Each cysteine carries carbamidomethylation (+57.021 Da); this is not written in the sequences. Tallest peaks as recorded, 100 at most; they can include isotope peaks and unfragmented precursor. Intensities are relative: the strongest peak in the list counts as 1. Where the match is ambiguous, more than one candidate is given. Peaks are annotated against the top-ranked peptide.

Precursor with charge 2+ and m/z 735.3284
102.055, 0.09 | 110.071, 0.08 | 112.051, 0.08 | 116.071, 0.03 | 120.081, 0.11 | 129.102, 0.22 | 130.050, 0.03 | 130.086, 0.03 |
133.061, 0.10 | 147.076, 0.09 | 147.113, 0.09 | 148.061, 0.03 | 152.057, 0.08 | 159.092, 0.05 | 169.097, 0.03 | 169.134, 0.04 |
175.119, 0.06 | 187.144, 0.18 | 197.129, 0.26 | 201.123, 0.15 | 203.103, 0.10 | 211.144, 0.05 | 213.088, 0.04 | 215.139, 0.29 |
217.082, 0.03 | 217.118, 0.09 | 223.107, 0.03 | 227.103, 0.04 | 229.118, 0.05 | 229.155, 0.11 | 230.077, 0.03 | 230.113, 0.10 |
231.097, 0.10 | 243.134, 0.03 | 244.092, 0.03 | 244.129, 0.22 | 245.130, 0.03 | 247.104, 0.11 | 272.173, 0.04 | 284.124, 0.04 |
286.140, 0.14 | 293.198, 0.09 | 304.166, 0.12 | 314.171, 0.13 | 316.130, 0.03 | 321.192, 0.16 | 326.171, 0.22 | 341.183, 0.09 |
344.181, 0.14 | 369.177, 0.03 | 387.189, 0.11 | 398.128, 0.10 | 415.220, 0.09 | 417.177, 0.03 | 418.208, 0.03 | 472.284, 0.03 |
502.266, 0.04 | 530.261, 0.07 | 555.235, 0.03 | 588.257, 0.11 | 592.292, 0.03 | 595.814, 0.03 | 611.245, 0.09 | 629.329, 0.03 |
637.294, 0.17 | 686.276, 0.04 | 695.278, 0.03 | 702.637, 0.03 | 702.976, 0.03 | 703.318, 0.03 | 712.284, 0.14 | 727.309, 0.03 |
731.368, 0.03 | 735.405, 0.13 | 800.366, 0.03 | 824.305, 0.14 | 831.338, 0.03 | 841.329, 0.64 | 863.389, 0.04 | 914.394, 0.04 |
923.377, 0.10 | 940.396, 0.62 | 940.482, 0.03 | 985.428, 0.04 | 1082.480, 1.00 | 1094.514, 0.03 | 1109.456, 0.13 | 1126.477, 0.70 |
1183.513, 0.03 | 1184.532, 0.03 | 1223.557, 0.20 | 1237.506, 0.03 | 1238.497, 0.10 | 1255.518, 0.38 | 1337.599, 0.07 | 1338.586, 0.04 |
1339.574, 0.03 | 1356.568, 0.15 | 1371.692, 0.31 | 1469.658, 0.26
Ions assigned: 102.055 immonium E, 133.061 y1, 159.092 immonium W, 187.144 a2, 197.129 b2-H2O, 201.123 int VE-CO, 203.103 int TE-CO, 213.088 int TE-H2O, 215.139 b2, 229.118 int VE, 230.077 y2-NH3, 231.097 int TE, 247.104 y2, 316.130 int EW, 326.171 b3-H2O, 344.181 b3, 398.128 y3, 417.177 int TEW, 502.266 a4, 530.261 b4, 611.245 y5, 629.329 b5, 712.284 y6, 824.305 y7-NH3, 841.329 y7, 923.377 y8-NH3, 940.396 y8, 1109.456 y9-NH3, 1126.477 y9, 1223.557 b10, 1237.506 y10-H2O, 1238.497 y10-NH3, 1255.518 y10, 1337.599 b11, 1356.568 y11, 1469.658 precursor
Top candidate: LTEWVETNVENN and a sodium ion in place of a proton (+21.982 Da), position not fixed by the fragments
Estimated probability: 0.90
Observed mass: 1468.642 Da

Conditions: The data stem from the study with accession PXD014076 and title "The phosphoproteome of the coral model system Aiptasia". Sample origin: Exaiptasia diaphana. Recorded for this sample: material: whole anemones; extract: TiO2 phosphopeptide enrichment after high pH fractionation. Digestion enzyme: trypsin. Peaks come from MaxQuant's processed lists, in which most multiply charged fragments are given as 1+.